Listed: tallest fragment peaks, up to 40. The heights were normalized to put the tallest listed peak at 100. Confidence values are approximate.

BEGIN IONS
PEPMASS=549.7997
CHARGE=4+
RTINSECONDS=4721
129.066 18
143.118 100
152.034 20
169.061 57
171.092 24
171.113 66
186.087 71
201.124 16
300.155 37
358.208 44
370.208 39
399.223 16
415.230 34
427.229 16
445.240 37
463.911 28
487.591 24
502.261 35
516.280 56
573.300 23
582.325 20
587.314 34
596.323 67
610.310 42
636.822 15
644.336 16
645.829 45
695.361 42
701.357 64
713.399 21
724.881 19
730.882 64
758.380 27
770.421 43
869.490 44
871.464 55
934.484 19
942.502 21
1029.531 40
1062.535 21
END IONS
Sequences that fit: {"GQPSK[Carbamidomethyl]PFVGVLSAGINAASPNK": 0.35}
What each peak is: 169.061 b2-NH3, 171.092 y3-NH3²⁺, 186.087 b2, 358.208 y3, 370.208 PSK[Carbamidomethyl] internal, 427.229 y4-H2O, 445.240 y4, 516.280 y5, 587.314 y6, 701.357 y7, 713.399 PSK[Carbamidomethyl]PFV internal, 871.464 y9, 942.502 y10, 1029.531 y11

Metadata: Species: Homo sapiens. Cleavage enzyme: trypsin. These spectra were measured on Orbitrap Fusion Lumos.